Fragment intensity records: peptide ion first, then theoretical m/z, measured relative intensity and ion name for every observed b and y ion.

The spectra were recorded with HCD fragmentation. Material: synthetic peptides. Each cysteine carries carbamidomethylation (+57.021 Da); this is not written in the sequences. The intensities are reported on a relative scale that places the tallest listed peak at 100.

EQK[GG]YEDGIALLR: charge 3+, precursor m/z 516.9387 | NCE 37
(175.119, 19) (y1)
(258.108, 2) (b2)
(288.203, 16) (y2)
(401.287, 24) (y3)
(472.324, 100) (y4)
(500.246, 2) (b3)
(585.408, 8) (y5)
(642.430, 21) (y6)
(757.457, 16) (y7)
(886.499, 6) (y8)
(964.401, 1) (b7)
(1049.563, 2) (y9)

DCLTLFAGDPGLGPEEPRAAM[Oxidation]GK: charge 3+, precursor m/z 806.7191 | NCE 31
(147.113, 4) (y1)
(276.065, 34) (b2)
(351.170, 2) (y3)
(389.149, 8) (b3)
(490.197, 15) (b4)
(551.271, 6) (y10^2)
(579.782, 14) (y11^2)
(603.281, 10) (b5)
(636.324, 5) (y12^2)
(664.835, 3) (y13^2)
(713.361, 100) (y14^2)
(746.398, 11) (y7)
(770.875, 3) (y15^2)
(799.386, 13) (y16^2)
(821.386, 3) (b7)
(834.904, 15) (y17^2)
(875.440, 4) (y8)
(908.438, 17) (y18^2)
(964.980, 8) (y19^2)
(1015.504, 6) (y20^2)
(1072.046, 3) (y21^2)
(1101.536, 15) (y10)
(1158.557, 26) (y11)
(1328.663, 3) (y13)
(1425.715, 9) (y14)

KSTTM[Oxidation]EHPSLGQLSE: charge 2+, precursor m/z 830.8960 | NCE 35
(148.060, 27) (y1)
(216.134, 12) (b2)
(235.092, 66) (y2)
(317.182, 6) (b3)
(348.177, 14) (y3)
(416.187, 12) (b7^2)
(418.230, 3) (b4)
(464.713, 5) (b8^2)
(476.235, 9) (y4)
(508.229, 39) (b9^2)
(533.257, 7) (y5)
(564.771, 11) (b10^2)
(565.265, 6) (b5)
(593.282, 49) (b11^2)
(646.341, 5) (y6)
(657.311, 79) (b12^2)
(694.308, 10) (b6)
(713.853, 14) (b13^2)
(733.373, 3) (y7)
(830.425, 58) (y8)
(831.367, 100) (b7)
(967.484, 7) (y9)
(1015.451, 8) (b9)
(1128.535, 7) (b10)
(1185.557, 18) (b11)
(1313.615, 5) (b12)

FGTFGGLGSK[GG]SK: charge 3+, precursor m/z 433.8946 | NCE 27
(147.113, 3) (y1)
(205.097, 12) (b2)
(234.145, 12) (y2)
(282.161, 16) (y4^2)
(306.145, 6) (b3)
(310.672, 11) (y5^2)
(367.214, 4) (y6^2)
(395.725, 1) (y7^2)
(424.235, 2) (y8^2)
(476.283, 17) (y3)
(497.769, 8) (y9^2)
(510.235, 2) (b5)
(548.293, 4) (y10^2)
(563.315, 36) (y4)
(567.256, 16) (b6)
(576.804, 3) (y11^2)
(620.336, 100) (y5)
(733.420, 8) (y6)
(790.442, 9) (y7)
(847.463, 15) (y8)
(994.532, 3) (y9)

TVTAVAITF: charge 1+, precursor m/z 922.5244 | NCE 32
(166.086, 4) (y1)
(201.123, 53) (b2)
(267.134, 29) (y2)
(302.171, 42) (b3)
(373.208, 100) (b4)
(380.218, 4) (y3)
(472.277, 53) (b5)
(543.314, 49) (b6)
(656.398, 5) (b7)

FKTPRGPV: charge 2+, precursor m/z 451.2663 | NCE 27
(276.171, 31) (b2)
(377.218, 11) (b3)
(377.732, 15) (y7^2)
(392.727, 2) (b7^2)
(428.262, 2) (y4)
(525.314, 41) (y5)
(626.362, 100) (y6)
(754.457, 5) (y7)

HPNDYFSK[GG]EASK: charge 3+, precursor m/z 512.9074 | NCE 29
(147.113, 17) (y1)
(234.145, 21) (y2)
(235.119, 25) (b2)
(305.182, 20) (y3)
(338.685, 3) (y5^2)
(349.162, 4) (b3)
(382.201, 11) (y6^2)
(434.225, 33) (y4)
(455.735, 7) (y7^2)
(464.189, 68) (b4)
(537.267, 2) (y8^2)
(627.252, 90) (b5)
(676.362, 32) (y5)
(700.328, 15) (y11^2)
(763.394, 100) (y6)
(774.321, 25) (b6)
(861.353, 10) (b7)
(910.463, 22) (y7)

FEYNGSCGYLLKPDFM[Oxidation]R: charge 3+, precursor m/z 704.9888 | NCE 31
(175.119, 16) (y1)
(277.118, 100) (b2)
(341.155, 3) (y5^2)
(440.182, 6) (b3)
(469.223, 21) (y3)
(518.286, 3) (y8^2)
(584.250, 5) (y4)
(628.329, 8) (y10^2)
(681.302, 88) (y5)
(708.344, 13) (y11^2)
(751.860, 13) (y12^2)
(780.371, 37) (y13^2)
(809.397, 30) (y6)
(837.392, 39) (y14^2)
(918.924, 38) (y15^2)
(922.482, 20) (y7)
(983.445, 9) (y16^2)
(1035.566, 14) (y8)
(1198.629, 3) (y9)
(1415.681, 2) (y11)

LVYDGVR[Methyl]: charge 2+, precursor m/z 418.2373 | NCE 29
(189.135, 7) (y1)
(213.160, 15) (b2)
(312.161, 1) (y5^2)
(345.224, 35) (y3)
(460.251, 14) (y4)
(623.315, 100) (y5)
(722.383, 20) (y6)

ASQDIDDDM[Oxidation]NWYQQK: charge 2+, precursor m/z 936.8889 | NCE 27
(147.113, 15) (y1)
(159.076, 5) (b2)
(275.171, 26) (y2)
(287.135, 7) (b3)
(402.162, 72) (b4)
(403.230, 34) (y3)
(515.246, 21) (b5)
(566.293, 64) (y4)
(630.273, 7) (b6)
(736.312, 2) (y11^2)
(745.300, 3) (b7)
(752.373, 23) (y5)
(857.854, 10) (y13^2)
(860.327, 3) (b8)
(866.416, 19) (y6)
(901.370, 4) (y14^2)
(1007.362, 3) (b9)
(1013.451, 15) (y7)
(1121.405, 5) (b10)
(1128.478, 20) (y8)
(1243.505, 36) (y9)
(1307.484, 9) (b11)
(1358.532, 100) (y10)
(1470.548, 5) (b12)
(1471.616, 22) (y11)
(1586.643, 28) (y12)
(1598.606, 2) (b13)

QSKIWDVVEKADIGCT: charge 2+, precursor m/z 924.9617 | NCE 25
(216.098, 10) (b2)
(280.096, 50) (y2)
(337.118, 30) (y3)
(344.193, 30) (b3)
(450.202, 50) (y4)
(457.277, 90) (b4)
(565.229, 20) (y5)
(636.266, 20) (y6)
(643.356, 30) (b5)
(700.364, 30) (b12^2)
(756.906, 70) (b13^2)
(758.383, 40) (b6)
(764.361, 60) (y7)
(785.417, 20) (b14^2)
(817.416, 50) (y14^2)
(857.452, 40) (b7)
(860.932, 20) (y15^2)
(865.433, 80) (b15^2)
(893.403, 70) (y8)
(956.520, 30) (b8)
(992.472, 80) (y9)
(1085.563, 20) (b9)
(1091.540, 60) (y10)
(1206.567, 60) (y11)
(1213.658, 10) (b10)
(1284.695, 20) (b11)
(1392.646, 100) (y12)
(1399.722, 30) (b12)
(1505.730, 30) (y13)
(1512.806, 20) (b13)